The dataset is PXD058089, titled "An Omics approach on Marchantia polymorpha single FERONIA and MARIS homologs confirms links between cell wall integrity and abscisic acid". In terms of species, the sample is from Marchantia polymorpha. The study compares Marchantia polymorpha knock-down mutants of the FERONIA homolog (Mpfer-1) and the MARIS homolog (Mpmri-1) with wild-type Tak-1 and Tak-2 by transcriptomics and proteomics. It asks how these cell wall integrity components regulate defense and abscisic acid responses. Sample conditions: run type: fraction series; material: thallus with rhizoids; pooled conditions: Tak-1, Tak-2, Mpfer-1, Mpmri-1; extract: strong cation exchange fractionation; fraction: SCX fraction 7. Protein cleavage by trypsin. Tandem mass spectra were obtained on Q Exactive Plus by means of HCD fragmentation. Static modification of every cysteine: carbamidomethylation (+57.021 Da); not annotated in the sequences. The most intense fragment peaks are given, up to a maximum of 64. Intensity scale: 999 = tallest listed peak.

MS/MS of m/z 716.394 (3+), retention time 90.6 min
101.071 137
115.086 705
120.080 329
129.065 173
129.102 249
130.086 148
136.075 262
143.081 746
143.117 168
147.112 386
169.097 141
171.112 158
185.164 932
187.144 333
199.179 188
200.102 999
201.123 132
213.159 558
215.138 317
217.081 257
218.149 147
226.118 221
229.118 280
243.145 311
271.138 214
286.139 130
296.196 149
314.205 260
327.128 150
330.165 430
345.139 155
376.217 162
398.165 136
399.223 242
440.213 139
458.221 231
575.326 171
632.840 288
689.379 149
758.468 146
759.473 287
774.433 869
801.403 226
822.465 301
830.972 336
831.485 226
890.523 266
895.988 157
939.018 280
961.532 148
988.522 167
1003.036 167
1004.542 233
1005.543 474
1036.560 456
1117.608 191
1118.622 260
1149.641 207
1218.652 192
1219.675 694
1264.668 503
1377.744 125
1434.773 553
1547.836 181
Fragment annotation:
101.071: AG-CO internal
115.086: a2
120.080: Imm-F
129.065: AG internal
129.102: y1-H2O
130.086: y1-NH3
143.081: b2
143.117: IG-CO internal
147.112: y1
171.112: IG internal
200.102: b3
201.123: y2-NH3
217.081: SE internal
218.149: y2
229.118: ID internal
243.145: a4
271.138: b4
286.139: GID internal
314.205: y3-NH3
330.165: SEI internal
345.139: GASE internal
399.223: IGID internal
575.326: y10(2+)
632.840: y11(2+)
689.379: y12(2+)
774.433: y14(2+)
822.465: y7
830.972: y15(2+)
939.018: y17(2+)
1003.036: y19(2+)
1036.560: y9
1149.641: y10
1264.668: y11
1377.744: y12
1434.773: y13
Hits:
1) AAGASEIIGIDIDVSKFELAK - 0.99
PTMs: none
Elemental formula: C96H159N23O32
Calculated mass: 2146.1522 Da